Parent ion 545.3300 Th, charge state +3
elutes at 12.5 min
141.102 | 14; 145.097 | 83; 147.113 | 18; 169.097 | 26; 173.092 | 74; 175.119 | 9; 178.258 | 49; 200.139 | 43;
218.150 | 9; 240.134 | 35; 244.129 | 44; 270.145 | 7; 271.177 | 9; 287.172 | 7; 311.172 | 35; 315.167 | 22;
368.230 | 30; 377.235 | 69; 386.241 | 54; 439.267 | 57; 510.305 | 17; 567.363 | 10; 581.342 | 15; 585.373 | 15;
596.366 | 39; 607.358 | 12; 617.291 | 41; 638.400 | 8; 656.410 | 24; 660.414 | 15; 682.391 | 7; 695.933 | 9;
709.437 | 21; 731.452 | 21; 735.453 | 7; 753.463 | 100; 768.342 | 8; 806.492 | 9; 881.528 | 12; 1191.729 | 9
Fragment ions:
mz,ion
147.113,y1
218.150,y2
145.097,y3^2
386.241,y4
585.373,y6
656.410,y7
753.463,y8
377.235,y8^2
1191.729,y13
596.366,y13^2
660.414,y14^2
695.933,y15^2
731.452,y16^2
173.092,b2
244.129,b3
315.167,b4
682.391,b8
881.528,b10
200.139,y2-H2O
271.177,y3-H2O
368.230,y4-H2O
287.172,a4
141.102,internal PA-CO
169.097,internal PA
240.134,internal PAA
311.172,internal PAAA
439.267,internal PAAAK
Best match: TAAAKPAAAKPAAKPAAK, secure, 99%
Mods: none
Elemental formula: C73H128N22O20
Theoretical neutral mass: 1632.9675 Da
Error: +0.4 ppm
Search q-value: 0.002
Precursor neutral mass: 1632.968 Da

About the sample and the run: The proteins were cleaved with trypsin. Acquisition details: instrument Orbitrap Fusion Lumos, fragmentation HCD.